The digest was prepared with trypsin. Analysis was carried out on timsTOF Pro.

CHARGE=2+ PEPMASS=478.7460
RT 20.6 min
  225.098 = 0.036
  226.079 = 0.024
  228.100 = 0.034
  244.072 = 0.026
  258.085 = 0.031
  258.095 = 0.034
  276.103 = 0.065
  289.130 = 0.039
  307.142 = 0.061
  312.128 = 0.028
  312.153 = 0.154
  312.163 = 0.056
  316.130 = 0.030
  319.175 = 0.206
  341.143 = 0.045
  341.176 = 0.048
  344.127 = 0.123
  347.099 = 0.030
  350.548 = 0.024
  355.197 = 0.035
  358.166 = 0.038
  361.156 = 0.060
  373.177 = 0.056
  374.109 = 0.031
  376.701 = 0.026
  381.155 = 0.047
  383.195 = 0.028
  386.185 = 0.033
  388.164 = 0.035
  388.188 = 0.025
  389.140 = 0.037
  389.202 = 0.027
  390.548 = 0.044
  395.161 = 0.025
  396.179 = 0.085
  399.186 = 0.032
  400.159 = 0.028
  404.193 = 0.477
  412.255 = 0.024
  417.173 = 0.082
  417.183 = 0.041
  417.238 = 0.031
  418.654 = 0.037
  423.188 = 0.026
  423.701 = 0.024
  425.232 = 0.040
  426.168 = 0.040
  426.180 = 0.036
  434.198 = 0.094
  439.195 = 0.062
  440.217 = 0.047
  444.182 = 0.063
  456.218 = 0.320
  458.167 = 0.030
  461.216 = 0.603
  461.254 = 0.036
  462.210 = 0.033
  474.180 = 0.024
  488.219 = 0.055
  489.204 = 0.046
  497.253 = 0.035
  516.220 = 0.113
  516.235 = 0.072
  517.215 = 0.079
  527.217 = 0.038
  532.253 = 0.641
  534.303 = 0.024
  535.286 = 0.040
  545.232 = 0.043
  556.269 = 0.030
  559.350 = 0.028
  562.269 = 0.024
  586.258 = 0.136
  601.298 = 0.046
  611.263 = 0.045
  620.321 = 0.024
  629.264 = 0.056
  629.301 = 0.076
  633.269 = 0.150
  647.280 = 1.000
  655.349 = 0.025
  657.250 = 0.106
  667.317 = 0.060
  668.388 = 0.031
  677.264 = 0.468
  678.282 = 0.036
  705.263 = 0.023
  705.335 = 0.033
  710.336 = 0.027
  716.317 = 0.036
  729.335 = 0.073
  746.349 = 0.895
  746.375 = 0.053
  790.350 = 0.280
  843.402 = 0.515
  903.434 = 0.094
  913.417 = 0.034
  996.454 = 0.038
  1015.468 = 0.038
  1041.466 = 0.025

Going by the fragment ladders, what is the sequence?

The neutral mass of the precursor (m/z 478.7460, 2+) is 955.477 Da.

y series (read from the C-terminus; start 19.018, water plus a proton):
y2 307.142: +288.124 = tentatively C(+57.02) + K, order unknown
y3 404.193: +97.051 = P
y4 461.216: +57.023 = G
y5 532.253: +71.037 = A
y6 647.280: +115.027 = D
y7 746.349: +99.069 = V
y8 843.402: +97.053 = P
Mass difference, last y ion to MH+: 113.08 = L/I

So far the sequence reads LPVDAGP[gap 288.124], with masses in place of the unread parts. Mass does not tell L from I, so L stands for either.

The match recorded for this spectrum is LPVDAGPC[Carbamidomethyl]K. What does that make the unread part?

- C[Carbamidomethyl]K: calculated 288.126, observed 288.124
Total: 955.480 Da calculated, 955.477 Da from the precursor.

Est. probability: 0.99
Assigned peaks: 289.130 y2-H2O, 307.142 y2, 312.153 int PVD, 341.143 int DAGP, 383.195 int PVDA, 386.185 y3-H2O, 404.193 y3, 461.216 y4, 532.253 y5, 535.286 b6-H2O, 629.264 y6-H2O, 647.280 y6, 746.349 y7, 843.402 y8